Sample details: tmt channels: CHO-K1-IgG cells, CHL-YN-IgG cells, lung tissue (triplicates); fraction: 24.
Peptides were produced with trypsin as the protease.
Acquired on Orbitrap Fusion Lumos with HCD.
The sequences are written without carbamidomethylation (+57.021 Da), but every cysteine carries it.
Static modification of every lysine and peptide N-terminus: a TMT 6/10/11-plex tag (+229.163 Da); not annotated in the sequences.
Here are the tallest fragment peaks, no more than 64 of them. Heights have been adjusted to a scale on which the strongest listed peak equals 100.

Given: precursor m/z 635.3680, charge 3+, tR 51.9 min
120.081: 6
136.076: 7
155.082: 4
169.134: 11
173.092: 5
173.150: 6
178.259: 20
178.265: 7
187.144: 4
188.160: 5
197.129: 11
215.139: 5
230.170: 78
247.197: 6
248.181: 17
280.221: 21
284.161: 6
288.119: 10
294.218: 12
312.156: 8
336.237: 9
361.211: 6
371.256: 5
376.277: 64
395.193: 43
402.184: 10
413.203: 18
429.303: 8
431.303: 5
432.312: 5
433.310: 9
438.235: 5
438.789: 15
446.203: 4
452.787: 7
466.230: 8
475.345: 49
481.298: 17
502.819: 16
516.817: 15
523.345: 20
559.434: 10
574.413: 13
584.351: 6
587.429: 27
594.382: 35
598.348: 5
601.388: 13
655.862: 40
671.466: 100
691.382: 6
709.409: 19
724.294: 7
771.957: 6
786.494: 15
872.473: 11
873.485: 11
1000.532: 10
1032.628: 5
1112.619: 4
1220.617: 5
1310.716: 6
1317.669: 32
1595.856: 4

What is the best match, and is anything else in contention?
KPGYGAYDAFK 0.99

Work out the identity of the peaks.
120.081,imm. F
136.076,imm. Y
230.170,cleaved tag
294.218,b1++
371.256,b3++
376.277,y1
446.203,internal-PGYGA
452.787,b4++
481.298,b5++
516.817,b6++
523.345,y2
559.434,a1
587.429,b1
594.382,y3
598.348,b7++
655.862,b8++
691.382,b9++
709.409,y4
872.473,y5
1000.532,y7
1032.628,b6
1220.617,y9
1310.716,b8
1317.669,y10

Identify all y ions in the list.
y1, y2, y3, y4, y5, y7, y9 and y10.